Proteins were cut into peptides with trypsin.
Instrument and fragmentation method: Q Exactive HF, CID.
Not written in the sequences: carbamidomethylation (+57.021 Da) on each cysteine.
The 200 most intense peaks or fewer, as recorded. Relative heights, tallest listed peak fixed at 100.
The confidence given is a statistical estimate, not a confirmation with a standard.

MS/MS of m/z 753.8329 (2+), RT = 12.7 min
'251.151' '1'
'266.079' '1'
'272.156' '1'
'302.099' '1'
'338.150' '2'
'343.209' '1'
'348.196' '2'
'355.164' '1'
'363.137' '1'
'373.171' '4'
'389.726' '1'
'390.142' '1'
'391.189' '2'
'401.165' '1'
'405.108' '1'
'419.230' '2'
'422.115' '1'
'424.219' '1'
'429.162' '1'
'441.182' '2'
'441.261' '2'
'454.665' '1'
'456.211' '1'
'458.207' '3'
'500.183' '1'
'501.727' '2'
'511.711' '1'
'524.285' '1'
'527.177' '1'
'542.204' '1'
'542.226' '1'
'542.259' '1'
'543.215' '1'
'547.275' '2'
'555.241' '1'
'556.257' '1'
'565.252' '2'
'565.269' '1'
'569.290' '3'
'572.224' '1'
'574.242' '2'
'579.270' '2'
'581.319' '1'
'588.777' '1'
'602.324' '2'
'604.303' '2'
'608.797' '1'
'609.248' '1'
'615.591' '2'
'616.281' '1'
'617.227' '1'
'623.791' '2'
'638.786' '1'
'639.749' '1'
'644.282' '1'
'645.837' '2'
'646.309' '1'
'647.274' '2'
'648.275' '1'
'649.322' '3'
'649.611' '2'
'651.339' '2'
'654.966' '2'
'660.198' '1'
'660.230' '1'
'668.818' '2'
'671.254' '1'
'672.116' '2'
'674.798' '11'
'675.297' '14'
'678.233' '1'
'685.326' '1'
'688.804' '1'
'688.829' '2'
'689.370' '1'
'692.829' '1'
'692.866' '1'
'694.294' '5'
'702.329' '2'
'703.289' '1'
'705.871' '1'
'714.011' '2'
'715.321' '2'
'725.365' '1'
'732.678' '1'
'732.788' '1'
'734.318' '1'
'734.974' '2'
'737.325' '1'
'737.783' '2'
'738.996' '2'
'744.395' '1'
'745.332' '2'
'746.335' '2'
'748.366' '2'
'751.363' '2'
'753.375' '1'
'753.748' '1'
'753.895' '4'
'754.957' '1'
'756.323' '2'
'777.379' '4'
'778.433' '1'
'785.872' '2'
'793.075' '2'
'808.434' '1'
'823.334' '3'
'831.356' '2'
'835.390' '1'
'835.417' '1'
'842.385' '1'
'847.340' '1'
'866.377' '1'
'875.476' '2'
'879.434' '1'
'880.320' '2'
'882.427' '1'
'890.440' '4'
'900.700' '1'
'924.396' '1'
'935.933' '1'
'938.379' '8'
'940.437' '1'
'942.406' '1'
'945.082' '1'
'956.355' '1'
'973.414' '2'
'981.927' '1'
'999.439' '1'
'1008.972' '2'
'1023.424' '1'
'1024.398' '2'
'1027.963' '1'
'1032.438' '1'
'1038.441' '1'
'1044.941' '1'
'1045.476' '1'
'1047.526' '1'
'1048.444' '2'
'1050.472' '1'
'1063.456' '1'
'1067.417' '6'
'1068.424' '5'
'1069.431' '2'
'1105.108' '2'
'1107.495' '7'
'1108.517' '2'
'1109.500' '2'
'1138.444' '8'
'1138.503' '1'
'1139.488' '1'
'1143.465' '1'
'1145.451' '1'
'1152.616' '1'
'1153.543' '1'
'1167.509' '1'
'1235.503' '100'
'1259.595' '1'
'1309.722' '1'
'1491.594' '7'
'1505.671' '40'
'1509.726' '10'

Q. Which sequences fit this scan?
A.
1) SALPAEDEESSESR | 0.99

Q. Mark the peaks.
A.
ion	m/z
b3	272.156
y3	391.189
PAEDE internal	542.204
y5	565.252
b6	569.290
y11-H2O++	609.248
y12++	674.798
y12++ M+1	675.297
y6	694.294
prec-NH3++	745.332
y7	823.334
b9-H2O	924.396
y8	938.379
b9	942.406
y9	1067.417
y9 M+1	1068.424
y9 M+2	1069.431
y10	1138.444
y11	1235.503